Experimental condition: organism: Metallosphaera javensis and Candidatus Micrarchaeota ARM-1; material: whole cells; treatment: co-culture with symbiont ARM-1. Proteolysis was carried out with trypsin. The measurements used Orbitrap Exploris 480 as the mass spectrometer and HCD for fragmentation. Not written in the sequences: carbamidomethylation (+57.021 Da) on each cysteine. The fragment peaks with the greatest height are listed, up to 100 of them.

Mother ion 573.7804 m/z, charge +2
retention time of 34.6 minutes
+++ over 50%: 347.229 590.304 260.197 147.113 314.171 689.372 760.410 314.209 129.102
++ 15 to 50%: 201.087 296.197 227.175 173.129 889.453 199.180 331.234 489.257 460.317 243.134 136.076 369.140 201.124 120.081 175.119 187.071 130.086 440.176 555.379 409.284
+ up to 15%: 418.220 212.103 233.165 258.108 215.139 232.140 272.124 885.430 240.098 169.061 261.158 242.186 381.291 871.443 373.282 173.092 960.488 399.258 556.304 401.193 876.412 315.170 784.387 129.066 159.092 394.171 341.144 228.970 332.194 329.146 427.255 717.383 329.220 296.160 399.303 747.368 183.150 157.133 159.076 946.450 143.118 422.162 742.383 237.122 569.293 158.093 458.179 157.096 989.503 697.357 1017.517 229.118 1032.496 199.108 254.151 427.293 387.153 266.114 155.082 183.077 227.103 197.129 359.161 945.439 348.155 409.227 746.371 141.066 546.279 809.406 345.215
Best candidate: EGAEAVTAWGR
P(correct): 99%
Molecular formula: C49H75N15O17; Explained intensity: 30%; Bond coverage: 10 of 10; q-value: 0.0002; Observed mass: 1145.546 Da; Residues the ladder does not order: none
Fragment assignments:
* 158.09 = y1-NH3
* 159.08 = a2
* 159.09 = immonium W
* 169.06 = b2-H2O
* 175.12 = y1
* 187.07 = b2
* 232.14 = y2
* 240.10 = b3-H2O
* 258.11 = b3
* 272.12 = int. AEA
* 329.15 = int. GAEA
* 369.14 = b4-H2O
* 387.15 = b4
* 401.19 = y3-NH3
* 418.22 = y3
* 440.18 = b5-H2O
* 489.26 = y4
* 590.30 = y5
* 689.37 = y6
* 760.41 = y7
* 871.44 = y8-H2O
* 889.45 = y8
* 960.49 = y9
* 1017.52 = y10
Apparently also in the isolation window: IFTSGASFSTK (2+), giving y1 147.11, b2 261.16, y5 569.29, y8 784.39, y9 885.43, y10 1032.50